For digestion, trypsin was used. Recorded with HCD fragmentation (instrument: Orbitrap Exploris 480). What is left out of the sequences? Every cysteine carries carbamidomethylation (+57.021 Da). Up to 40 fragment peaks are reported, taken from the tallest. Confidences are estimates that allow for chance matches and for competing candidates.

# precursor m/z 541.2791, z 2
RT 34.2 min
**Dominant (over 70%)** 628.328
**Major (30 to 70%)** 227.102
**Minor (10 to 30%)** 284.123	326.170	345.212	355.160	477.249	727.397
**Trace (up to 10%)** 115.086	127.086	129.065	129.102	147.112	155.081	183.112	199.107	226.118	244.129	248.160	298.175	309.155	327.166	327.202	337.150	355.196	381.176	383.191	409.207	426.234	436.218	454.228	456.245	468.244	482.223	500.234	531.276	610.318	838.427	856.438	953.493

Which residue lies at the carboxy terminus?
Lysine [K].

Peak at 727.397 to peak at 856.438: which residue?
A gap of 129.041 fits glutamate (E), residue mass 129.043.

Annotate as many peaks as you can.
- 147.112: y1
- 248.160: y2
- 345.212: y3
- 531.276: y5
- 628.328: y6
- 727.397: y7
- 856.438: y8
- 953.493: y9
- 477.249: y9²⁺
- 129.065: b2
- 226.118: b3
- 355.160: b4
- 454.228: b5
- 129.102: y1-H2O
- 327.202: y3-H2O
- 456.245: y4-H2O
- 610.318: y6-H2O
- 355.196: y7-H2O²⁺
- 838.427: y8-H2O
- 468.244: y9-H2O²⁺
- 337.150: b4-H2O
- 436.218: b5-H2O
- 327.166: a4
- 426.234: a5
- 127.086: internal GP-CO
- 155.081: internal GP
- 199.107: internal PT
- 227.102: internal PE
- 284.123: internal GPE
- 326.170: internal PEV
- 381.176: internal PGEP
- 383.191: internal GPEV
- 482.223: internal PGEPT

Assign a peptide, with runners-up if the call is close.
AGPEVPGEPTK (confidence 0.99)

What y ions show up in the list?
y1, y2, y3, y5, y6, y7, y8 and y9.

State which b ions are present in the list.
b2, b3, b4 and b5.

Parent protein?
BnaC05g03600D protein (BnaC05g03600D, A0A078FAS4, Brassica napus), residues 11 to 21.

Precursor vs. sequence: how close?
Theoretical m/z = 541.2798, thus error = -1.4 ppm.